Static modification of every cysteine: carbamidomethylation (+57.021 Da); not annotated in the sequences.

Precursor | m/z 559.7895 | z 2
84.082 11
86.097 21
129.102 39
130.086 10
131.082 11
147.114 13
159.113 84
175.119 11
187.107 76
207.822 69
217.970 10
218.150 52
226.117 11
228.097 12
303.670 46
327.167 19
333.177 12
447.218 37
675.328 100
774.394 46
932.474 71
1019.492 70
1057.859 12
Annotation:
ion	m/z
imm K-NH3	84.082
imm L/I	86.097
y1-H2O	129.102
y1-NH3	130.086
y1	147.114
a2	159.113
b2	187.107
y2	218.150
b3-H2O	226.117
b4-H2O	327.167
y3	333.177
y4	447.218
y6	675.328
y7	774.394
y9	932.474
y10	1019.492
Top candidate: VSGTVDLNDAK, confident, 99%
Calculated monoisotopic mass: 1117.5615 Da; Matched intensity: 80%; Bond coverage: 8 of 10; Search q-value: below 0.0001; Order not fixed by the main ion series: G3-T4, D6-L7

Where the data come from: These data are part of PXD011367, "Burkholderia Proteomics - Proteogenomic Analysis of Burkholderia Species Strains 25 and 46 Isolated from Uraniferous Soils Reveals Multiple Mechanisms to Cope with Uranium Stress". In terms of species, the sample is from Burkholderia sp. H5.7(2011). The proteins had been digested by trypsin. Spectra from Q Exactive.